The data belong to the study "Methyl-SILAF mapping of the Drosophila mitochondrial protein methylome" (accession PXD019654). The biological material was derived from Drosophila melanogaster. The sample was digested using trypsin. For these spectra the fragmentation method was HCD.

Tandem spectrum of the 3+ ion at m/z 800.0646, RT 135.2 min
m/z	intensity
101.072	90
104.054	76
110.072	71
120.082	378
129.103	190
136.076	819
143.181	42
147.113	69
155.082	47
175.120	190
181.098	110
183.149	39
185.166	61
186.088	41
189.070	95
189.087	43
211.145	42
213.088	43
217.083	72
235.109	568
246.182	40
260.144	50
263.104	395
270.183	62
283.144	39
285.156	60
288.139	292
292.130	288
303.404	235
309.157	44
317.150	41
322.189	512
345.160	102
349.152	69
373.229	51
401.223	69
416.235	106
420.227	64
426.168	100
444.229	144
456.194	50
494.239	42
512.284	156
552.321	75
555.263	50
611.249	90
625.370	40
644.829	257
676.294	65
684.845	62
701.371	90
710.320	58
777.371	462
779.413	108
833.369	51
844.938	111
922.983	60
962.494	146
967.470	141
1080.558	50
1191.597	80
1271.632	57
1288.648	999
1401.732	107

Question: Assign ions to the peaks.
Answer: 175.120 y1, 322.189 y2, 494.239 y4, 777.371 y6, 962.494 y8, 1191.597 y10, 1288.648 y11, 644.829 y11++, 1401.732 y12, 701.371 y12++, 779.413 y14++, 844.938 y15++, 922.983 y17++, 263.104 b2, 426.168 b3, 611.249 b5, 710.320 b6, 444.229 y7-H2O++, 1271.632 y11-NH3, 235.109 a2, 183.149 int IP-CO, 186.088 int QG, 189.070 int MG, 211.145 int IP, 270.183 int GVI, 285.156 int QGV, 288.139 int GVM, 292.130 int YQ, 345.160 int GVMG, 349.152 int YQG, 401.223 int MGVI, 512.284 int PTQGK, 101.072 imm. Q, 104.054 imm. M, 120.082 imm. F, 136.076 imm. Y

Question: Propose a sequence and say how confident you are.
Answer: DFYQGVMGVIPTQGKPWGDFR (very strong, 99%)

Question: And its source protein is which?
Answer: Probable cytochrome P450 12a4, mitochondrial (Cyp12a4, Q9VE00), residues 138 to 158.

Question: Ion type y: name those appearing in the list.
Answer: y1, y2, y4, y6, y8, y10, y11, y12, y14, y15 and y17.

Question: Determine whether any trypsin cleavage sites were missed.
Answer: Zero.

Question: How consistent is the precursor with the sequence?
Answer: The expected m/z is 800.0598, making the error +6.0 ppm.